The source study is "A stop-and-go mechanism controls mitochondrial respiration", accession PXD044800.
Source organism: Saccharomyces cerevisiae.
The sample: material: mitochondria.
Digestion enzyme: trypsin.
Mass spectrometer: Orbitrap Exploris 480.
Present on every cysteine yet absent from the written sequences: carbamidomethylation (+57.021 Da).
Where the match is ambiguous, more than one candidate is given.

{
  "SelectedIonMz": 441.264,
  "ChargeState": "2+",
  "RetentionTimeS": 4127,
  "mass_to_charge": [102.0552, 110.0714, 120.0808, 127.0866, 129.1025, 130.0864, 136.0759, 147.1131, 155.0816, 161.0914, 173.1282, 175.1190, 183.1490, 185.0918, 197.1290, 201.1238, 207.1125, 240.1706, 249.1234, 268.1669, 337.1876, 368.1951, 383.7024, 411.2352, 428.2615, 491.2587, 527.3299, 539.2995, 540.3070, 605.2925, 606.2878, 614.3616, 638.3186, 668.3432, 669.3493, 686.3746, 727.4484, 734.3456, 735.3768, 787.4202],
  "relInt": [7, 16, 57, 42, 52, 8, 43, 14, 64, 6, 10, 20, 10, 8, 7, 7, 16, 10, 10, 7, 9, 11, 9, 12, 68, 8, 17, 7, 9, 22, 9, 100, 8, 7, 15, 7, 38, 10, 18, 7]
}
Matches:
1. GPISVPVGR (confidence 99%)
Explained intensity: 51%
From protein: ATP synthase subunit beta, mitochondrial (ATP2, P00830)
Protein positions: 114-122
Organism: Saccharomyces cerevisiae
Precursor neutral mass: 880.513 Da
Residues whose order the peaks leave open: G1-P2, P6-G8
Peak assignments:
175.12 y1+ +R
428.26 y4+ +PVG
527.33 y5+ +V
614.36 y6+ +S
727.45 y7+ +I
155.08 b2+ +GP
268.17 b3+ +I
411.24 y4-NH3+
337.19 b4-H2O+
127.09 a2+
240.17 a3+
173.13 int. IS-CO
197.13 int. VP
201.12 int. IS